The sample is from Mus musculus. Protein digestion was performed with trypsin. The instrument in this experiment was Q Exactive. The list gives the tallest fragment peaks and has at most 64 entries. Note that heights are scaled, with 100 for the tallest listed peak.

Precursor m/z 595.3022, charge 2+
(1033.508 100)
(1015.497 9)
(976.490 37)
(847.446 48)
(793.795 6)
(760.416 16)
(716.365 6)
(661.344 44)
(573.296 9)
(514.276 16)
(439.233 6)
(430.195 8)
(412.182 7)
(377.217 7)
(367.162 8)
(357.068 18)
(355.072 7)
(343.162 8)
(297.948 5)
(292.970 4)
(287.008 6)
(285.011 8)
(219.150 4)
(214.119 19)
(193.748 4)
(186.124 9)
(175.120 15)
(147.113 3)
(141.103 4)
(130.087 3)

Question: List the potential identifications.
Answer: [Carbamidomethyl]-VGESVFHTTR - 85%

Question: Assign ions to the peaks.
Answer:
- 1033.508: y(9)
- 847.446: y(7)
- 661.344: y(5)
- 976.490: y(8)
- 214.119: b(2)
- 760.416: y(6)
- 514.276: y(4)
- 175.120: y(1)
- 186.124: a(2)
- 1015.497: b(9)
- 343.162: b(3)
- 430.195: b(4)
- 412.182: b(4)-H2O
- 377.217: y(3)

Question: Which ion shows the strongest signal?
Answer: Identity of m/z 1033.508: y(9) - the last 9 residues (GESVFHTTR), charge 1+.

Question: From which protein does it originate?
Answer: NADH dehydrogenase [ubiquinone] 1 alpha subcomplex subunit 13 (Ndufa13, Q9ERS2), residues 106 to 115.